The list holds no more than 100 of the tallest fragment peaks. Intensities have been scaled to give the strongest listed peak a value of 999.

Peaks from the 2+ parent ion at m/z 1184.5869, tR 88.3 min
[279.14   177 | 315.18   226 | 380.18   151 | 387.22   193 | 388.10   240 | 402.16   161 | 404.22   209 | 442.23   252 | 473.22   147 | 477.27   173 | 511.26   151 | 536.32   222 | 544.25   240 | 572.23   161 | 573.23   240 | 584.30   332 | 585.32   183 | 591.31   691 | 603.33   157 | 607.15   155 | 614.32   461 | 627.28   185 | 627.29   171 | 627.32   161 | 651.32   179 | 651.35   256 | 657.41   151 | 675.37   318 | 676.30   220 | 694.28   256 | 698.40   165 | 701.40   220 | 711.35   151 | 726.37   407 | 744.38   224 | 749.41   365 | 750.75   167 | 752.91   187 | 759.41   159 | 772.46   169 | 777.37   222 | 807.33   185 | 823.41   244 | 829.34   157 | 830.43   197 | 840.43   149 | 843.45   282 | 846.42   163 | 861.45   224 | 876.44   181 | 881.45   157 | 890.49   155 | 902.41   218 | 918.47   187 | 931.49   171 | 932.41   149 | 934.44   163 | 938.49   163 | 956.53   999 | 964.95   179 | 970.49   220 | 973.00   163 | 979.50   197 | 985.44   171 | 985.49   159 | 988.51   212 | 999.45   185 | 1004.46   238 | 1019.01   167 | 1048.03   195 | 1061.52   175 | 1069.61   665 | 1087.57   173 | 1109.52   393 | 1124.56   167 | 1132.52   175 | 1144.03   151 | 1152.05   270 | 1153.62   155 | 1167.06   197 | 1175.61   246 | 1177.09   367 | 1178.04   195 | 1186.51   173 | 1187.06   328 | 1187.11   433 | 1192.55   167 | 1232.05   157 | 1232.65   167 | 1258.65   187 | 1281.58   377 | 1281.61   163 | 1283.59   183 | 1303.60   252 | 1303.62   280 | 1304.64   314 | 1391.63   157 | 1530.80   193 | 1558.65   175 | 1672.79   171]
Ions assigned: 651.35 -> y5 | 881.45 -> y7 +TE | 1109.52 -> y9 +NN | 1281.61 -> y11 +TA | 726.37 -> y13^2+ +AV | 701.40 -> b7 | 830.43 -> b8 +E | 988.51 -> b10 +SA | 1087.57 -> b11 +V | 970.49 -> b10-H2O
Top hit: FQGLGVVESAVTANNTEESLFR [strong]
Mods: none; Chemical formula: C103H162N28O36; Calculated monoisotopic mass: 2367.1707 Da; Bond coverage: 8 of 21; Organism: Homo sapiens; Measured neutral mass: 2367.159 Da; Residues whose order the peaks leave open: F1-V7, T12-A13, T16-E17, E18-R22

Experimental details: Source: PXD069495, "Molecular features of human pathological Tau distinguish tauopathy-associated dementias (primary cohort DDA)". Taxonomy: Homo sapiens. The sample: material: cerebral cortex; clinical group: chronic traumatic encephalopathy; extract: sarkosyl-insoluble fraction. The proteins underwent trypsin digestion. Mass spectrometer: timsTOF Pro.